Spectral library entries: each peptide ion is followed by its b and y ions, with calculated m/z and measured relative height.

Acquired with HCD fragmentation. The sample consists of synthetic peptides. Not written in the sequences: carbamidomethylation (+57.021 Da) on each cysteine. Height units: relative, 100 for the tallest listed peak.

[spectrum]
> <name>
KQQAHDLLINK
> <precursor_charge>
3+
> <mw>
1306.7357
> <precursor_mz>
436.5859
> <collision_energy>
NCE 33
#M/Z	int	Annotation
354.675	100	b6 2+
261.156	59	y2
411.217	56	b7 2+
147.113	35	y1
374.240	22	y3
467.759	20	b8 2+
487.324	16	y4
297.161	12	b5 2+
708.342	12	b6
456.257	11	b4
715.435	10	y6
821.426	10	b7
600.408	9	y5
934.510	9	b8
426.751	7	y7 2+
581.322	5	b10 2+
385.219	4	b3
593.315	4	b5
257.161	2	b2
462.269	2	y8 2+
524.301	2	b9 2+
852.494	2	y7
923.531	2	y8
590.328	1	y10 2+

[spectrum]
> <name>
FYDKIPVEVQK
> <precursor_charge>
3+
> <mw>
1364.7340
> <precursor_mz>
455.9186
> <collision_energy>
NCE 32
#M/Z	int	Annotation
699.404	100	y6
503.282	34	y4
147.113	25	y1
350.205	22	y6 2+
374.240	21	y3
275.171	19	y2
602.351	15	y5
667.345	14	b5
812.488	12	y7
311.139	9	b2
426.166	8	b3
554.261	7	b4
609.840	4	y10 2+
382.703	3	b6 2+
470.795	2	y8 2+
528.308	2	y9 2+
764.398	2	b6
334.176	1	b5 2+
940.583	1	y8

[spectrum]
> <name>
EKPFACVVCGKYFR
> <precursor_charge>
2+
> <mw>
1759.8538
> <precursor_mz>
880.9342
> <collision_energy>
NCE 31
#M/Z	int	Annotation
752.365	100	y12 2+
1188.565	23	y9
929.466	20	y7
1503.724	20	y12
1259.602	19	y10
830.398	16	y6
1028.535	12	y8
630.305	8	y10 2+
703.839	8	y11 2+
816.413	8	y13 2+
1406.671	8	y11
670.367	7	y5
485.251	5	y3
175.119	3	y1
594.786	3	y9 2+
258.145	2	b2
322.187	2	y2
502.266	2	b4
573.303	2	b5
355.198	1	b3

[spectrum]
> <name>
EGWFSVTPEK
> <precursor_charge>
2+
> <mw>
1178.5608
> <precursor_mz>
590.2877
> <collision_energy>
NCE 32
#M/Z	int	Annotation
373.208	100	y3
660.356	77	y6
474.256	67	y4
807.425	54	y7
373.151	16	b3
573.324	16	y5
147.113	14	y1
276.155	8	y2
993.504	5	y8
1050.526	4	y9
187.071	3	b2
520.219	3	b4
404.216	2	y7 2+
607.251	2	b5
497.256	1	y8 2+

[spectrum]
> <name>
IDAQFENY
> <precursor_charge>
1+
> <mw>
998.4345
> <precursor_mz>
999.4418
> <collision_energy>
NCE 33
#M/Z	int	Annotation
229.118	100	b2
428.214	64	b4
300.155	58	b3
296.124	46	y2
575.282	33	b5
182.081	12	y1
572.235	10	y4
704.325	10	b6
425.167	6	y3
818.368	5	b7

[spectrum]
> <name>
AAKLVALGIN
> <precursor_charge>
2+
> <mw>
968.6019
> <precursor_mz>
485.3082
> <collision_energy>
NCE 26
#M/Z	int	Annotation
724.472	100	b8
133.061	38	y1
667.450	27	b7
483.329	22	b5
554.366	21	b6
837.556	21	b9
384.261	10	b4
362.739	7	b8 2+
303.166	6	y3
246.145	5	y2
143.081	4	b2
487.287	4	y5
416.250	3	y4
827.535	3	y8
271.176	2	b3
419.281	1	b9 2+

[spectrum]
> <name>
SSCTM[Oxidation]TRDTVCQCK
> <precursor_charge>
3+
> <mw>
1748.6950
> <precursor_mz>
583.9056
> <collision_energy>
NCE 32
#M/Z	int	Annotation
788.323	100	y12 2+
708.307	81	y11 2+
175.071	37	b2
595.233	30	y4
657.784	27	y10 2+
307.143	25	y2
831.839	23	y13 2+
578.242	11	b10 2+
795.349	9	y6
147.113	8	y1
694.301	8	y5
533.742	7	y8 2+
435.202	6	y3

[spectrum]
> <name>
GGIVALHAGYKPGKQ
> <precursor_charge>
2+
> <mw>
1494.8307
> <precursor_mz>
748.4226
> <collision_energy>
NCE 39
#M/Z	int	Annotation
429.246	100	y4
228.134	73	b3
398.240	37	b5
327.203	28	b4
848.462	25	y8
275.171	20	y2
985.521	20	y9
777.425	18	y7
147.076	17	y1
332.193	14	y3
493.264	13	y9 2+
648.383	11	b7
719.420	8	b8
585.325	7	y11 2+
1169.643	7	y11
511.324	6	b6
720.404	6	y6
1098.605	6	y10
776.441	5	b9
939.505	4	b10
634.859	2	y12 2+
1067.600	2	b11
1268.711	2	y12
549.806	1	y10 2+
675.388	1	b14 2+

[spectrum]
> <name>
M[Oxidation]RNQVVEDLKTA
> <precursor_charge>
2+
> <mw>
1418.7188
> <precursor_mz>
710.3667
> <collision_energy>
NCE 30
#M/Z	int	Annotation
988.452	100	b8
1101.536	89	b9
665.843	65	b11 2+
319.198	31	y3
645.314	28	b5
744.382	26	b6
494.729	24	b8 2+
432.282	19	y4
873.425	19	b7
191.103	15	y2
615.319	9	b10 2+
1229.631	9	b10
372.695	7	b6 2+
437.216	7	b7 2+
546.245	7	b4
676.351	6	y6
551.271	4	b9 2+
775.420	4	y7
418.187	2	b3